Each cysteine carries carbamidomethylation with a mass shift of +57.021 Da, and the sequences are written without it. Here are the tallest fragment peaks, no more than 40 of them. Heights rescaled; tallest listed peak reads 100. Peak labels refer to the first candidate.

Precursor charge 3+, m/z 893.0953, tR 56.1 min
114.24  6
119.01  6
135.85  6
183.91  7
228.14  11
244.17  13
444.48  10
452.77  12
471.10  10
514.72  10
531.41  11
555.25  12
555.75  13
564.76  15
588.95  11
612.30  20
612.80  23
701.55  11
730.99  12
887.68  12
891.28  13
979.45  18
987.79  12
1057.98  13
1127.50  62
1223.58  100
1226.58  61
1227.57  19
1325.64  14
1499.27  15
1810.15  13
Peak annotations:
* 244.17 = y2 +PK
* 979.45 = y8
* 1223.58 = y10 +PF
* 612.30 = y10 2+
* 514.72 = b8 2+
* 1127.50 = b9 +V
* 1226.58 = b10 +V
* 1325.64 = b11 +V
* 555.25 = b9-H2O 2+
* 555.75 = b9-NH3 2+
* 228.14 = internal VQ
* 612.80 = y10 2+ 13C
Proposed peptide: YDTREDFTVVVQPFFENVDMPK via the M+1 peak (highly likely)
PTMs: none
Formula: C122H178N28O38S
Explained intensity: 63%
Backbone bonds with an ion: 7 of 21
From protein: Phospholipase B1, membrane-associated (PLB1, Q6P1J6)
Protein positions: 617-638
Measured neutral mass: 2676.264 Da (M+1 peak)

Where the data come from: organism=Homo sapiens. Proteins were subjected to digestion with trypsin. For these spectra the fragmentation method was HCD.